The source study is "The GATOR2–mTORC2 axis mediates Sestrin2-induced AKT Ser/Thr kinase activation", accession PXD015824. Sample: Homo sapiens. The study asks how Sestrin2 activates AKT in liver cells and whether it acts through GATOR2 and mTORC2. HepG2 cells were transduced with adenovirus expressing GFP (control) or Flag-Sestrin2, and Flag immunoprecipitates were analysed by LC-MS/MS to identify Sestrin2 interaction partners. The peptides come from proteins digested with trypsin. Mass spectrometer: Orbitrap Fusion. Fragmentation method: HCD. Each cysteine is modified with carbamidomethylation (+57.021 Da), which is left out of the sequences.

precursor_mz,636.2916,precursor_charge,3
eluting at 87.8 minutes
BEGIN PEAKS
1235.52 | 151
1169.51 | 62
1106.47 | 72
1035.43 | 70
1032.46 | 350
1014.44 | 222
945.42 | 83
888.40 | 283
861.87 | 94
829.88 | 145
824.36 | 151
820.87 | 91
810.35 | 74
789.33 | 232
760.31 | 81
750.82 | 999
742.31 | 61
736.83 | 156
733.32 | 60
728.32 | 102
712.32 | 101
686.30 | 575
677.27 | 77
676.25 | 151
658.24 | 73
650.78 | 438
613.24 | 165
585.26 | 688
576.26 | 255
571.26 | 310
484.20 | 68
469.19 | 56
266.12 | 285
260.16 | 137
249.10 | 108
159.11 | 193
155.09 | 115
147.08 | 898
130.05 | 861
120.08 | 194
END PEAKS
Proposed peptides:
1. HQCSYLVGSHMAEFLQ: 99%
Modifications: only the fixed ones | Matched intensity: 77% | Backbone bonds with an ion: 12 of 15 | Source protein: Sestrin-2 (SESN2, P58004) | Taxon: Homo sapiens | Observed mass: 1905.853 Da | Specificity: one end was not made by the enzyme
Ion assignments:
- immonium F, 120.08
- y1-NH3, 130.05
- y1, 147.08
- b2-NH3, 249.10
- y2, 260.16
- b2, 266.12
- internal-HMAE, 469.19
- b10-H2O 2+, 576.26
- b10 2+, 585.26
- b11 2+, 650.78
- b5-H2O, 658.24
- b5, 676.25
- b12 2+, 686.30
- b13-NH3 2+, 742.31
- b13 2+, 750.82
- b6, 789.33
- b14 2+, 824.36
- b7, 888.40
- b8, 945.42
- b9-H2O, 1014.44
- b9, 1032.46
- b10, 1169.51